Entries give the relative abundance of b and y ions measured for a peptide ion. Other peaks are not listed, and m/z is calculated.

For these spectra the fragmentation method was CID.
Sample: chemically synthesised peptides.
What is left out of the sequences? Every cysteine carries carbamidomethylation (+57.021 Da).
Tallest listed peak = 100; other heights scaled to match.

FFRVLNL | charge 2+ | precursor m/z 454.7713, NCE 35
132.102(5) y1
246.145(47) y2
295.144(14) b2
332.202(4) b5++
359.229(9) y3
381.237(56) y6++
389.224(67) b6++
550.314(17) b4
614.398(47) y5
663.398(100) b5
761.467(9) y6
777.441(56) b6

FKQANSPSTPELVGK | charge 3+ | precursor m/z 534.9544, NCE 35
204.134(12) y2
276.171(12) b2
303.203(3) y3
321.695(39) y6++
338.674(6) b6++
372.219(12) y7++
387.201(6) b7++
404.229(3) b3
416.287(6) y4
430.717(9) b8++
464.261(79) y9++
475.266(9) b4
481.241(15) b9++
507.777(33) y10++
545.329(3) y5
564.798(3) y11++
589.309(12) b5
642.382(100) y6
650.830(6) b12++
664.346(15) y13++
676.341(30) b6
700.364(21) b13++
728.875(12) b14++
743.430(18) y7
830.462(12) y8
860.426(6) b8
927.515(12) y9
961.474(12) b9

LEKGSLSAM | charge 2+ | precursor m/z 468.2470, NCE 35
150.058(37) y1
214.629(1) b4++
221.095(23) y2
243.134(28) b2
258.145(2) b5++
308.127(12) y3
358.203(3) b7++
371.229(13) b3
393.721(23) b8++
411.705(10) y8++
421.212(14) y4
428.250(4) b4
508.244(2) y5
515.282(8) b5
565.265(8) y6
628.366(40) b6
693.360(89) y7
715.398(37) b7
786.436(100) b8
822.403(12) y8

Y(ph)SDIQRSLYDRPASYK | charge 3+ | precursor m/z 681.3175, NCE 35
283.153(1) y5++
310.176(7) y2
331.069(47) b2
361.203(41) y6++
397.208(5) y3
418.717(5) y7++
422.173(2) b6++
446.096(10) b3
465.689(3) b7++
468.245(4) y4
500.248(27) y8++
522.232(2) b8++
556.790(20) y9++
559.180(11) b4
565.298(24) y5
600.306(49) y10++
603.763(24) b9++
687.239(5) b5
721.399(17) y6
739.327(43) b11++
742.386(51) y12++
787.854(5) b12++
798.928(100) y13++
823.372(50) b13++
836.426(26) y7
843.340(19) b6
856.442(46) y14++
866.888(40) b14++
899.958(13) y15++
930.372(25) b7
948.420(55) b15++
999.489(31) y8
1043.456(5) b8
1112.573(3) y9
1199.605(3) y10
1206.519(11) b9
1321.546(36) b10
1477.647(2) b11

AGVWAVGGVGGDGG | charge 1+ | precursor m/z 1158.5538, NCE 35
362.131(2) y5
414.214(5) b4
461.199(6) y6
485.251(7) b5
518.221(4) y7
575.242(47) y8
584.319(25) b6
641.341(17) b7
674.310(32) y9
698.362(26) b8
745.348(23) y10
797.430(100) b9
854.452(23) b10
911.473(19) b11
931.427(30) y11
1026.500(62) b12
1030.495(5) y12
1083.522(26) b13
1087.517(2) y13

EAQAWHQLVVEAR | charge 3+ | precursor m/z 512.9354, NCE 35
201.087(2) b2
237.637(9) y4++
246.156(8) y2
287.171(9) y5++
329.146(2) b3
343.713(1) y6++
375.199(17) y3
400.183(2) b4
407.743(5) y7++
474.267(100) y4
476.272(71) y8++
482.735(8) b8++
532.270(26) b9++
569.312(81) y9++
573.336(46) y5
581.804(3) b10++
586.262(2) b5
646.325(4) b11++
668.860(63) y11++
681.844(3) b12++
686.420(2) y6
704.378(5) y12++

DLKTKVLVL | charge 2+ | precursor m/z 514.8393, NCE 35
229.118(10) b2
231.170(10) y2
343.216(1) b6++
344.254(1) y3
357.213(3) b3
399.758(4) b7++
400.784(40) y7++
443.323(2) y4
449.292(44) b8++
457.326(100) y8++
571.418(6) y5
586.356(3) b5
672.465(29) y6
685.424(9) b6
798.508(16) b7
800.560(13) y7
897.577(7) b8

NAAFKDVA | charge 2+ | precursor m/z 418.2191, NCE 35
186.087(52) b2
257.124(29) b3
325.679(1) y6++
361.198(6) y7++
373.695(18) b7++
404.193(9) b4
432.245(12) y4
579.314(72) y5
647.315(5) b6
650.351(100) y6
721.388(2) y7
746.383(23) b7

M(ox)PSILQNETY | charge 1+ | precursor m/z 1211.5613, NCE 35
412.171(1) y3
445.212(8) b4
526.214(7) y4
558.296(38) b5
654.273(33) y5
686.354(53) b6
767.357(44) y6
800.397(26) b7
880.441(24) y7
929.440(88) b8
967.473(31) y8
1030.487(100) b9
1064.526(8) y9